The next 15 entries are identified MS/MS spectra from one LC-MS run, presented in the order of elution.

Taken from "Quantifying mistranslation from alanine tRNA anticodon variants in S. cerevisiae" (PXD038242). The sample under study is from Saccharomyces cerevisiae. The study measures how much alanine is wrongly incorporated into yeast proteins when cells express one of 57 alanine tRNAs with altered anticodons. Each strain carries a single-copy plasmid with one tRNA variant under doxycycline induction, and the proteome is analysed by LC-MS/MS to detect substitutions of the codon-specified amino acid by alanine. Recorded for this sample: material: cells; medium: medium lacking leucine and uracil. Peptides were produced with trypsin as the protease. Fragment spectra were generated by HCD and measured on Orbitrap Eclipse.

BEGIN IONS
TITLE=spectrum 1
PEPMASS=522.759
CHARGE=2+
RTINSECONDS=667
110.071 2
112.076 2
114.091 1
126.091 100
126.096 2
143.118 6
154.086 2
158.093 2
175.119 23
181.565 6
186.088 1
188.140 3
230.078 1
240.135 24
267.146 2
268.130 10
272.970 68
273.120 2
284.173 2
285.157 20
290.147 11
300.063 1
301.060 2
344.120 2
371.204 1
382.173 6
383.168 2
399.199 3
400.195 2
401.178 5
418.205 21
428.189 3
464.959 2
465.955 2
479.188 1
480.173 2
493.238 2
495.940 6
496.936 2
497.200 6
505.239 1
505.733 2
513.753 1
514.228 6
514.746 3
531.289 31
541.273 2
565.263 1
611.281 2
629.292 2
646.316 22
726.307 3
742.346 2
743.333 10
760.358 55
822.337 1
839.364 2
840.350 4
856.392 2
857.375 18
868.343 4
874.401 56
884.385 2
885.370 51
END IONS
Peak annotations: 175.119 [y1] | 290.147 [y2] | 418.205 [y3] | 531.289 [y4] | 646.316 [y5] | 760.358 [y6] | 874.401 [y7] | 285.157 [b2] | 399.199 [b3] | 514.228 [b4] | 158.093 [y1-NH3] | 273.120 [y2-NH3] | 400.195 [y3-H2O] | 401.178 [y3-NH3] | 629.292 [y5-NH3] | 742.346 [y6-H2O] | 743.333 [y6-NH3] | 856.392 [y7-H2O] | 857.375 [y7-NH3] | 267.146 [b2-H2O] | 268.130 [b2-NH3] | 382.173 [b3-NH3] | 497.200 [b4-NH3] | 143.118 [a1] | 371.204 [a3] | 513.753 [prec-H2O²⁺] | 230.078 [internal-ND] | 344.120 [internal-NND] | 126.091 [imm K(ac)-NH3]
Peptide: K(ac)NNDIQDR
How sure: confident, 98%
Calculated mass: 1043.4996 Da; From protein: Lanosterol 14-alpha demethylase CYP51 (ERG11, P10614)

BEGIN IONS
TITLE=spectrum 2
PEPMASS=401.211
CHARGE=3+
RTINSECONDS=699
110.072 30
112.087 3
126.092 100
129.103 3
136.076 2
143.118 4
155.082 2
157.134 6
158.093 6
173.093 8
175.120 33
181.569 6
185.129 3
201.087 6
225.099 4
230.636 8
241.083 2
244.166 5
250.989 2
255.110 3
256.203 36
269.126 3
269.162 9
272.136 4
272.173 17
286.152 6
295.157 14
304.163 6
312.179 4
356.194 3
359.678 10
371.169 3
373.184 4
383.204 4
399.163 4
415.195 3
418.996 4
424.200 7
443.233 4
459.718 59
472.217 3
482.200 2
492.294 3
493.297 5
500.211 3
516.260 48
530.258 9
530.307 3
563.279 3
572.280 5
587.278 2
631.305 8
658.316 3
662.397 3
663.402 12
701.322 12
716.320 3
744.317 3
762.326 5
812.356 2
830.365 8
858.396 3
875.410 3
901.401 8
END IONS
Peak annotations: 175.120 [y1] | 304.163 [y2] | 230.636 [y3²⁺] | 295.157 [y4²⁺] | 359.678 [y5²⁺] | 424.200 [y6²⁺] | 459.718 [y7²⁺] | 516.260 [y8²⁺] | 158.093 [y1-NH3] | 286.152 [y2-H2O] | 443.233 [y3-NH3] | 572.280 [y4-NH3] | 701.322 [y5-NH3] | 830.365 [y6-NH3] | 415.195 [y6-H2O²⁺] | 901.401 [y7-NH3] | 143.118 [a1] | 256.203 [a2] | 157.134 [internal-LA-CO] | 173.093 [internal-AE-CO] | 185.129 [internal-LA] | 201.087 [internal-AE] | 112.087 [imm R-NH3] | 126.092 [imm K(ac)-NH3]
Peptide: K(ac)LAEEERER
How sure: confident, 99%
Calculated mass: 1200.6099 Da; From protein: UBX domain-containing protein 7 (UBX7, P38349)

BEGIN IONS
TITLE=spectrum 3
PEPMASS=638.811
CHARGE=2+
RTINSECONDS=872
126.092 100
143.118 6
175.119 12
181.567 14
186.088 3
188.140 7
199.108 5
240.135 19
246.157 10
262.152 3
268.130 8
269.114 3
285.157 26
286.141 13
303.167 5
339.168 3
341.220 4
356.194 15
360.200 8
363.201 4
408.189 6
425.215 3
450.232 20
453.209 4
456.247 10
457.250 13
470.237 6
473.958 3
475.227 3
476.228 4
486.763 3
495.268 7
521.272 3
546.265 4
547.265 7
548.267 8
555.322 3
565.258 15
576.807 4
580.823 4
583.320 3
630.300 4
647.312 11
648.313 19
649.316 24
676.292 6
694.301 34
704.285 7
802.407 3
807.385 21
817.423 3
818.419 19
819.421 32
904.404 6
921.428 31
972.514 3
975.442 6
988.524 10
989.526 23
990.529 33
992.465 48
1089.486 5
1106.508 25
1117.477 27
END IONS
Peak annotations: 175.119 [y1] | 363.201 [y3] | 450.232 [y4] | 565.258 [y5] | 694.301 [y6] | 807.385 [y7] | 921.428 [y8] | 992.465 [y9] | 1106.508 [y10] | 285.157 [b2] | 356.194 [b3] | 470.237 [b4] | 583.320 [b5] | 676.292 [y6-H2O] | 904.404 [y8-NH3] | 975.442 [y9-NH3] | 1089.486 [y10-NH3] | 268.130 [b2-NH3] | 339.168 [b3-NH3] | 453.209 [b4-NH3] | 143.118 [a1] | 555.322 [a5] | 630.300 [prec-NH3²⁺] | 126.092 [imm K(ac)-NH3]
Peptide: K(ac)NANIEDSSTR
How sure: confident, 99%
Calculated mass: 1275.6055 Da; From protein: Cell division control protein 25 (CDC25, P04821)

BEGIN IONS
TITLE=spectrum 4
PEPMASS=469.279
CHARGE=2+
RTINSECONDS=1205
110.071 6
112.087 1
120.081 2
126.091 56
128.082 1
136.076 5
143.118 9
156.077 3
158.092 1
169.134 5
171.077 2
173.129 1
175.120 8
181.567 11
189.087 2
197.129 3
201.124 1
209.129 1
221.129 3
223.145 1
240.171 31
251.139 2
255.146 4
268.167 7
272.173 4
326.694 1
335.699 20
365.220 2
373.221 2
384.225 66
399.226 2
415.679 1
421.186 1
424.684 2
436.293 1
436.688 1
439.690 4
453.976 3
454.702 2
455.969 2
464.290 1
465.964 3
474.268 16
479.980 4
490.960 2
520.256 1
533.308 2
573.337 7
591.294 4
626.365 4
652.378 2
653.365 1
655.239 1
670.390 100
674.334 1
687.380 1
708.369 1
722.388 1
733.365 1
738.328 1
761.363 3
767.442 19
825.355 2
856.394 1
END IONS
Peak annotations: 175.120 [y1] | 272.173 [y2] | 373.221 [y3] | 474.268 [y4] | 573.337 [y5] | 670.390 [y6] | 335.699 [y6²⁺] | 767.442 [y7] | 384.225 [y7²⁺] | 268.167 [b2] | 365.220 [b3] | 464.290 [b4] | 158.092 [y1-NH3] | 255.146 [y2-NH3] | 652.378 [y6-H2O] | 653.365 [y6-NH3] | 326.694 [y6-H2O²⁺] | 251.139 [b2-NH3] | 143.118 [a1] | 240.171 [a2] | 436.293 [a4] | 169.134 [internal-PV-CO] | 173.129 [internal-VT-CO] | 197.129 [internal-PV] | 201.124 [internal-VT] | 399.226 [internal-PVTT] | 112.087 [imm R-NH3] | 126.091 [imm K(ac)-NH3]
Peptide: K(ac)PPVTTPR
How sure: confident, 99%
Calculated mass: 936.5393 Da; From protein: Nucleolar protein NET1 (NET1, P47035)

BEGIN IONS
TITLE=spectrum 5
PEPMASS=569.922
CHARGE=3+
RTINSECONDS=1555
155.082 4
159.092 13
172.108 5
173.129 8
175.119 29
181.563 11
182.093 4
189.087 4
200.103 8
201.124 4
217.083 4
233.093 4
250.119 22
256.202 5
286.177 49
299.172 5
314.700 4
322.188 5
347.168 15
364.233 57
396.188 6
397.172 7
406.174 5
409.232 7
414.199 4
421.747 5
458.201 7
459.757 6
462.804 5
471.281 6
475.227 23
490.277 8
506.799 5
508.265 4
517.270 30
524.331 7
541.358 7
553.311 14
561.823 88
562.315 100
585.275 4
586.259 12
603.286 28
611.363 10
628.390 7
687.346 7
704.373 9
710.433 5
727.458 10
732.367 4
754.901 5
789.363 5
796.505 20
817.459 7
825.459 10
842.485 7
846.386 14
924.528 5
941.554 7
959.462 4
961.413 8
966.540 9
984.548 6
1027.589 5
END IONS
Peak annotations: 175.119 [y1] | 347.168 [y3] | 475.227 [y4] | 603.286 [y5] | 789.363 [y6] | 846.386 [y7] | 961.413 [y8] | 406.174 [b3] | 458.201 [y4-NH3] | 585.275 [y5-H2O] | 586.259 [y5-NH3] | 250.119 [a2] | 159.092 [imm W]
Peptide: NYQGNK(ac)DGWQQGDR
How sure: confident, 99%
Calculated mass: 1706.7397 Da; From protein: Mannan polymerase II complex ANP1 subunit (ANP1, P32629)

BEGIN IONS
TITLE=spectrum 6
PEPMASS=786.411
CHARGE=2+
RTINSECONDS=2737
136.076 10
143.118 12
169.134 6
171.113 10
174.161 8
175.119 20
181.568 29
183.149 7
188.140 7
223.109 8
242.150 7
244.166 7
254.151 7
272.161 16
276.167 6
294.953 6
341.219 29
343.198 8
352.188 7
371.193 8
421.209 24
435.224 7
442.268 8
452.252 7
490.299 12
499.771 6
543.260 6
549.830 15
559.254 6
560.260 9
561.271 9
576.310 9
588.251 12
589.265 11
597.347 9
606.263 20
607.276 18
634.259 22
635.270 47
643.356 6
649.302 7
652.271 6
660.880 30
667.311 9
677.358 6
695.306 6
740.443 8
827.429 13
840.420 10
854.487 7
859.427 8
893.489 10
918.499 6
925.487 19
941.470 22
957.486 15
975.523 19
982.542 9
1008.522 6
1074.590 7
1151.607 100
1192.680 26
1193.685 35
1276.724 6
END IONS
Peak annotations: 175.119 [y1] | 576.310 [y5] | 677.358 [y6] | 840.420 [y7] | 941.470 [y8] | 1151.607 [y10] | 421.209 [b3] | 223.109 [a2] | 136.076 [imm Y] | 143.118 [imm K(ac)]
Peptide: SYK(ac)PITYTSSNLR
How sure: fairly confident, 95%
Calculated mass: 1570.7991 Da; From protein: Heme-responsive zinc finger transcription factor HAP1 (HAP1, P0CE41)

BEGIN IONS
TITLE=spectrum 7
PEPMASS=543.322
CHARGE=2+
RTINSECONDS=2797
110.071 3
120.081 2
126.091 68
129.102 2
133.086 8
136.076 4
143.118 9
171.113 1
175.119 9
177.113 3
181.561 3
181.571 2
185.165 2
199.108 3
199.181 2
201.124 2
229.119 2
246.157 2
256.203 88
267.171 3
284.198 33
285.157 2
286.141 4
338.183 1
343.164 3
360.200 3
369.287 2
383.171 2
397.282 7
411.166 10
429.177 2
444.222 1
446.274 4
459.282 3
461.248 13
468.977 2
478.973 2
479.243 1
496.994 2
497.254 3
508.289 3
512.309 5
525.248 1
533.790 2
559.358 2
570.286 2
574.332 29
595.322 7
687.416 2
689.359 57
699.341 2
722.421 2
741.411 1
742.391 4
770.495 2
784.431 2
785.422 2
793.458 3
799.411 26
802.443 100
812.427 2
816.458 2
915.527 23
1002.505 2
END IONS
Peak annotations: 175.119 [y1] | 246.157 [y2] | 360.200 [y3] | 461.248 [y4] | 574.332 [y5] | 689.359 [y6] | 802.443 [y7] | 915.527 [y8] | 284.198 [b2] | 397.282 [b3] | 512.309 [b4] | 444.222 [y4-NH3] | 784.431 [y7-H2O] | 785.422 [y7-NH3] | 267.171 [b2-NH3] | 143.118 [a1] | 256.203 [a2] | 369.287 [a3] | 201.124 [internal-ID-CO] | 229.119 [internal-ID] | 126.091 [imm K(ac)-NH3]
Peptide: K(ac)LIDITNAR
How sure: confident, 99%
Calculated mass: 1084.6241 Da; From protein: Activator of stress genes 1 (ASG1, P40467)

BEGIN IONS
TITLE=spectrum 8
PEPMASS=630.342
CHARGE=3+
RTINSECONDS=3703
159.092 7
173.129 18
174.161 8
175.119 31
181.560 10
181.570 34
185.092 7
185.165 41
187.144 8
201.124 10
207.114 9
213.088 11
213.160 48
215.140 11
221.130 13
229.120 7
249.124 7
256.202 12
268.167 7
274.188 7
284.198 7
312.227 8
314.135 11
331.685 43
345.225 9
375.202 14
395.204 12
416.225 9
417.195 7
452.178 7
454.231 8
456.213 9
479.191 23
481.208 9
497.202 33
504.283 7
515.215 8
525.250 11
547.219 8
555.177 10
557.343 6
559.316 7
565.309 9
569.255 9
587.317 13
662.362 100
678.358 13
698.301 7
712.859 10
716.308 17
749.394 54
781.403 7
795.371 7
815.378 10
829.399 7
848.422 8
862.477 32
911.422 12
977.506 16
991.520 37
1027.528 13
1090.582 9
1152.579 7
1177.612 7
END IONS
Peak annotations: 175.119 [y1] | 395.204 [y3] | 565.309 [y4] | 662.362 [y5] | 331.685 [y5²⁺] | 749.394 [y6] | 375.202 [y6²⁺] | 862.477 [y7] | 991.520 [y8] | 1090.582 [y9] | 1177.612 [y10] | 213.160 [b2] | 312.227 [b3] | 1027.528 [b10] | 781.403 [b8-H2O] | 185.165 [a2] | 173.129 [internal-LS-CO] | 185.092 [internal-SP] | 201.124 [internal-LS] | 213.088 [internal-PD] | 229.120 [internal-VE] | 268.167 [internal-PK(ac)] | 314.135 [internal-PDT]
Peptide: LVVPDTSSVELSPK(ac)GYR
How sure: confident, 99%
Calculated mass: 1887.9942 Da; From protein: Mitochondrial Rho GTPase 1 (GEM1, P39722)

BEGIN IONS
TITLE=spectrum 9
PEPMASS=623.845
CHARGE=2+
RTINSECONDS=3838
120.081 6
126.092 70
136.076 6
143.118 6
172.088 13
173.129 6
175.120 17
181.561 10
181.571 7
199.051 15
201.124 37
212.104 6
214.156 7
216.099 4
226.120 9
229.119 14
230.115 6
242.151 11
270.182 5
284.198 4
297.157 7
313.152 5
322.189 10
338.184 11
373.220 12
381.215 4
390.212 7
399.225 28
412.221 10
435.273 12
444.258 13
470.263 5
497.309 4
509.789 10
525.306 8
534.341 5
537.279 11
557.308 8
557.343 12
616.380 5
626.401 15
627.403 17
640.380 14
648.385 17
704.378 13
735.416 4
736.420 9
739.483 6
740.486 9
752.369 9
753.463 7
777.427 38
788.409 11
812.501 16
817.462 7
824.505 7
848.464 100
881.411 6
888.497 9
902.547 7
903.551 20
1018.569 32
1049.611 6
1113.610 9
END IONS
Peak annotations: 175.120 [y1] | 322.189 [y2] | 435.273 [y3] | 534.341 [y4] | 648.385 [y5] | 777.427 [y6] | 848.464 [y7] | 1018.569 [y8] | 509.789 [y8²⁺] | 229.119 [b2] | 399.225 [b3] | 470.263 [b4] | 381.215 [b3-H2O] | 201.124 [a2] | 214.156 [internal-K(ac)A-CO] | 242.151 [internal-K(ac)A] | 284.198 [internal-LK(ac)] | 120.081 [imm F] | 126.092 [imm K(ac)-NH3] | 143.118 [imm K(ac)]
Peptide: DLK(ac)AENVLFR
How sure: confident, 99%
Calculated mass: 1245.6717 Da; From protein: Serine/threonine-protein kinase TDA1 (TDA1, Q03533)

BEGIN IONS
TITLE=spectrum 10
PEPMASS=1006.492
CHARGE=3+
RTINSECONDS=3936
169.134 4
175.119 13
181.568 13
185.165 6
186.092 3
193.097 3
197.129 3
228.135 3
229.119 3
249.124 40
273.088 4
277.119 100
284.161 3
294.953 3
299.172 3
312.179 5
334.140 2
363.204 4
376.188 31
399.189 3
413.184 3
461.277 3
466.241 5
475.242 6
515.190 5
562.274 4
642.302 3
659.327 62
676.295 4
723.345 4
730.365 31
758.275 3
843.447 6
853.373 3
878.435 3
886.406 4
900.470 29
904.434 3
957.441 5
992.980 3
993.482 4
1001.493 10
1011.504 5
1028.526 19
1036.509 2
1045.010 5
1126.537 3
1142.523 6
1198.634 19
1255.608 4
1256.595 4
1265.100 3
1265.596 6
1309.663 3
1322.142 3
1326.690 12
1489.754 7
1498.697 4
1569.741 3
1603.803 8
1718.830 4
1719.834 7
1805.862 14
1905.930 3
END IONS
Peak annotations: 175.119 [y1] | 312.179 [y2] | 475.242 [y3] | 562.274 [y4] | 659.327 [y5] | 730.365 [y6] | 843.447 [y7] | 900.470 [y8] | 1028.526 [y9] | 1198.634 [y10] | 1326.690 [y11] | 1489.754 [y12] | 1603.803 [y13] | 1718.830 [y14] | 1805.862 [y15] | 1001.493 [y17²⁺] | 1045.010 [y18²⁺] | 1126.537 [y19²⁺] | 1265.100 [y22²⁺] | 277.119 [b2] | 376.188 [b3] | 642.302 [y5-NH3] | 1011.504 [y9-NH3] | 1309.663 [y11-NH3] | 992.980 [y17-NH3²⁺] | 249.124 [a2] | 169.134 [internal-PV-CO] | 197.129 [internal-PV] | 228.135 [internal-IGG] | 229.119 [internal-EV] | 284.161 [internal-SPV] | 299.172 [internal-QK(ac)] | 399.189 [internal-PVSD] | 676.295 [internal-PVSDNY] | 993.482 [y17-NH3²⁺ iso1] | 1265.596 [y22²⁺ iso1] | 1719.834 [y14 iso1]
Peptide: FEVIGGYYSPVSDNYQK(ac)QGLAPSYHR
How sure: confident, 99%
Calculated mass: 3016.4355 Da; From protein: Nicotinamide/nicotinic acid mononucleotide adenylyltransferase 1 (NMA1, Q06178)

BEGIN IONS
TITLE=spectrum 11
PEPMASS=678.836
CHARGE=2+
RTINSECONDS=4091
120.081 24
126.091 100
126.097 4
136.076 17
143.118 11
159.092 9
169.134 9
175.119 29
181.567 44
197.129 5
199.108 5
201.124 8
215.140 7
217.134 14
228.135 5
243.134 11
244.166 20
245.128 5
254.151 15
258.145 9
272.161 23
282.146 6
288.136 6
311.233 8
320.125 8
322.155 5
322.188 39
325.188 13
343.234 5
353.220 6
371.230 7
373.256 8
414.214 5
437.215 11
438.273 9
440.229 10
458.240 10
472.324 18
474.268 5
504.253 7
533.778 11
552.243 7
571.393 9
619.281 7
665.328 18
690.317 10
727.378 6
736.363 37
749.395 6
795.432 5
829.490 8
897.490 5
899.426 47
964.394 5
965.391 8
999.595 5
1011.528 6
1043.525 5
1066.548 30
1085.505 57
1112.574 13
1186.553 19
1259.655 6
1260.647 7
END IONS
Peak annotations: 175.119 [y1] | 322.188 [y2] | 437.215 [y3] | 552.243 [y4] | 665.328 [y5] | 736.363 [y6] | 899.426 [y7] | 1085.505 [y8] | 1186.553 [y9] | 272.161 [b2] | 458.240 [b3] | 254.151 [b2-H2O] | 440.229 [b3-H2O] | 143.118 [a1] | 244.166 [a2] | 288.136 [internal-TW] | 120.081 [imm F] | 126.091 [imm K(ac)-NH3] | 136.076 [imm Y] | 159.092 [imm W]
Peptide: K(ac)TWYALDDFR
How sure: confident, 99%
Calculated mass: 1355.6510 Da; From protein: Putative ATP-dependent RNA helicase YLR419W (YLR419W, Q06698)

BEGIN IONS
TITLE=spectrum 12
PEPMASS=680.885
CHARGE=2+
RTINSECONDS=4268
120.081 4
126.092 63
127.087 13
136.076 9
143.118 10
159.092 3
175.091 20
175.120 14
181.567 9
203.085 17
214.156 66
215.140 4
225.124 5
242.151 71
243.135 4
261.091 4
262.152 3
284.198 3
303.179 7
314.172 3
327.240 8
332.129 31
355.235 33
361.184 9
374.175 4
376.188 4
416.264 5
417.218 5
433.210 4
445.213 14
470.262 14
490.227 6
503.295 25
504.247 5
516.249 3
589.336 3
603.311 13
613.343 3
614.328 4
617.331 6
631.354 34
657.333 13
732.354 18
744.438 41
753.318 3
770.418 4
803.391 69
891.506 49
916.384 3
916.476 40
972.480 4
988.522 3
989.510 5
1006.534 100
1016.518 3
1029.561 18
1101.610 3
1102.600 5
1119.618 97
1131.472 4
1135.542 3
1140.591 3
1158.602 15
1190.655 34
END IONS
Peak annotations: 175.120 [y1] | 303.179 [y2] | 416.264 [y3] | 503.295 [y4] | 631.354 [y5] | 744.438 [y6] | 891.506 [y7] | 1006.534 [y8] | 1119.618 [y9] | 1190.655 [y10] | 242.151 [b2] | 355.235 [b3] | 470.262 [b4] | 617.331 [b5] | 613.343 [y5-H2O] | 614.328 [y5-NH3] | 988.522 [y8-H2O] | 989.510 [y8-NH3] | 1101.610 [y9-H2O] | 1102.600 [y9-NH3] | 225.124 [b2-NH3] | 143.118 [a1] | 214.156 [a2] | 327.240 [a3] | 589.336 [a5] | 376.188 [internal-IDF] | 504.247 [internal-DFLQ] | 120.081 [imm F] | 126.092 [imm K(ac)-NH3]
Peptide: K(ac)AIDFLQSLQR
How sure: confident, 99%
Calculated mass: 1359.7510 Da; From protein: Transcription elongation factor SPT6 (SPT6, P23615)
Likely co-fragmented peptide: AMELIAELEGER (2+), giving 203.085 [b2] | 332.129 [b3] | 361.184 [y3] | 445.213 [b4] | 490.227 [y4] | 603.311 [y5] | 732.354 [y6] | 803.391 [y7] | 916.476 [y8] | 1029.561 [y9] | 1158.602 [y10]

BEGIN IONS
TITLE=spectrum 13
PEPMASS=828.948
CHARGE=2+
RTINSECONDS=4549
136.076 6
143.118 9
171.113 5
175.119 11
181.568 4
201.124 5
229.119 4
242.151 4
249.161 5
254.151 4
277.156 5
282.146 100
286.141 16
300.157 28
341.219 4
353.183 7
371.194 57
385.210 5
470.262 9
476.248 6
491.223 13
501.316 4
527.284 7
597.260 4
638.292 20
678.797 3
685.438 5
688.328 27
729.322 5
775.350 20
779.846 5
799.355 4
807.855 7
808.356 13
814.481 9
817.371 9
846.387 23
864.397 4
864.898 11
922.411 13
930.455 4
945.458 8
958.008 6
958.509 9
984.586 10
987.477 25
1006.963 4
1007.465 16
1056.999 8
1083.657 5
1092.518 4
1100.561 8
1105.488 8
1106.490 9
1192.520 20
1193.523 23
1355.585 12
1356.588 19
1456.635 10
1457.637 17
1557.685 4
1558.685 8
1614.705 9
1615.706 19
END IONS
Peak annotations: 175.119 [y1] | 501.316 [y5] | 685.438 [y7] | 814.481 [y8] | 984.586 [y9] | 1083.657 [y10] | 143.118 [imm K(ac)]
Peptide: LEDSEVK(ac)EALGGLVR
How sure: fairly confident, 90%
Calculated mass: 1655.8730 Da; From protein: Killer toxin-resistance protein 5 (KRE5, P22023)

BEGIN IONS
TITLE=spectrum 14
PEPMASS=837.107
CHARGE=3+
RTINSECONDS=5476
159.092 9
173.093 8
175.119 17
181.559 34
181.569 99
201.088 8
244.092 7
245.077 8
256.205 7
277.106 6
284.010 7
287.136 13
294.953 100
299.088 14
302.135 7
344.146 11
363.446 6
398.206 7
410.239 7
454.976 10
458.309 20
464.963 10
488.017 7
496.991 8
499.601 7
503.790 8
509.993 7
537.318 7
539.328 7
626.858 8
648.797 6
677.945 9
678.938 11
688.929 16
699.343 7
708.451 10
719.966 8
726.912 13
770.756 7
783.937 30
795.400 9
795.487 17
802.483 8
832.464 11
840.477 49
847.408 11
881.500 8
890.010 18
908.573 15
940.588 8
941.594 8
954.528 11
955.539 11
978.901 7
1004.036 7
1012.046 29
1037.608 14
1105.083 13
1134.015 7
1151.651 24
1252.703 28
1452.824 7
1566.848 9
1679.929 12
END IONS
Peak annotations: 175.119 [y1] | 458.309 [y3] | 708.451 [y5] | 795.487 [y6] | 908.573 [y7] | 1037.608 [y8] | 1151.651 [y9] | 1252.703 [y10] | 626.858 [y10²⁺] | 1452.824 [y12] | 726.912 [y12²⁺] | 1566.848 [y13] | 783.937 [y13²⁺] | 1679.929 [y14] | 840.477 [y14²⁺] | 890.010 [y15²⁺] | 954.528 [y16²⁺] | 1012.046 [y17²⁺] | 201.088 [b2] | 302.135 [b3] | 881.500 [y15-NH3²⁺] | 173.093 [a2] | 287.136 [internal-TGQ] | 344.146 [internal-DEV]
Peptide: EATGQDEVLNSITNELSHIK(ac)LR
How sure: confident, 99%
Calculated mass: 2508.2820 Da; From protein: Altered inheritance of mitochondria protein 3 (AIM3, P38266)

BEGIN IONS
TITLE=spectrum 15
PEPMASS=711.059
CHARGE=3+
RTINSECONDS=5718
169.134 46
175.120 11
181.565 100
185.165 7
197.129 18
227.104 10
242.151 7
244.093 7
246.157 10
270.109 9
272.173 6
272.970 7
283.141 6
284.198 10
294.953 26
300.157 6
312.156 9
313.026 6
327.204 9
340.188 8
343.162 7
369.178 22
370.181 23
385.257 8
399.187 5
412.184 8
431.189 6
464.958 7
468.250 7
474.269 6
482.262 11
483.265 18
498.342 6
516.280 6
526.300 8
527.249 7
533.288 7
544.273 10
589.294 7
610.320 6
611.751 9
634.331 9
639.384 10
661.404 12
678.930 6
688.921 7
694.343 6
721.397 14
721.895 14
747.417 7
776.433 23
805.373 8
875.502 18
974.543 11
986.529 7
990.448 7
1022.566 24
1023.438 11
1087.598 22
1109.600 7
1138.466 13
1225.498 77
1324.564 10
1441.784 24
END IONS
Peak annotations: 175.120 [y1] | 272.173 [y2] | 385.257 [y3] | 498.342 [y4] | 661.404 [y5] | 776.433 [y6] | 875.502 [y7] | 1022.566 [y8] | 284.198 [b2] | 526.300 [b4] | 639.384 [b5] | 1109.600 [b9]
Peptide: K(ac)LNQLNENIFVDYLLPR
How sure: confident, 99%
Calculated mass: 2130.1473 Da; From protein: Serine/threonine-protein kinase VPS15 (VPS15, P22219)